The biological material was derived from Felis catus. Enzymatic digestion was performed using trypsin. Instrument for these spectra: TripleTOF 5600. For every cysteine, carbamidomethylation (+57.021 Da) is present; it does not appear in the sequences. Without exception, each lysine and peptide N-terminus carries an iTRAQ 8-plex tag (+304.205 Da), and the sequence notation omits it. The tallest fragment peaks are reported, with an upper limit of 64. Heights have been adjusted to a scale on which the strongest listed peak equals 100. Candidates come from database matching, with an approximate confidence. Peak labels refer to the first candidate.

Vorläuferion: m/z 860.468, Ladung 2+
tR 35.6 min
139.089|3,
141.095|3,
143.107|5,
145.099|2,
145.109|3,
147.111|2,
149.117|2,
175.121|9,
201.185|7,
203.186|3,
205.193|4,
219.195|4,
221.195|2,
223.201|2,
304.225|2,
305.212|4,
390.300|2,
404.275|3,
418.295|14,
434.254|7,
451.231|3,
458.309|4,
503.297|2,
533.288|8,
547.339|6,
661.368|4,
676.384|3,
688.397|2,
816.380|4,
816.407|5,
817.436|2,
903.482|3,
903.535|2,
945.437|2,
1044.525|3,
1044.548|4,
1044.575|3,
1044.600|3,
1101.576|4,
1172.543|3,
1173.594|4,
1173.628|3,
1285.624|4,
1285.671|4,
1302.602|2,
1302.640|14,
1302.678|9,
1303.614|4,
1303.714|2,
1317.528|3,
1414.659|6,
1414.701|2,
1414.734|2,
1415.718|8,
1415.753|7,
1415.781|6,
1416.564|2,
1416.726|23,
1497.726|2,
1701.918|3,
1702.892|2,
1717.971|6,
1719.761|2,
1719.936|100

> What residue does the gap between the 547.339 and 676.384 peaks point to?
gap=129.045; residue=glutamate (E); residue mass=129.043

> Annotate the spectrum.
y1 +R 175.121, y4 +GLL 458.309, y6 +TE 688.397, y7 +E 817.436, y10 +GGL 1044.575, y11 +E 1173.628, y12 +E 1302.640, b1 +I 418.295, b2 +E 547.339, b3 +E 676.384, y12-NH3 1285.624, b11-H2O 1414.734, a1 390.300, precursor 1719.936, cleaved tag 305.212

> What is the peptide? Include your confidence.
IEEGGLETEGLLR
Est. probability: 99%

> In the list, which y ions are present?
y1, y4, y6, y7, y10, y11 and y12.

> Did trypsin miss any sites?
There are none.

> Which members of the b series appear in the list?
b1, b2 and b3.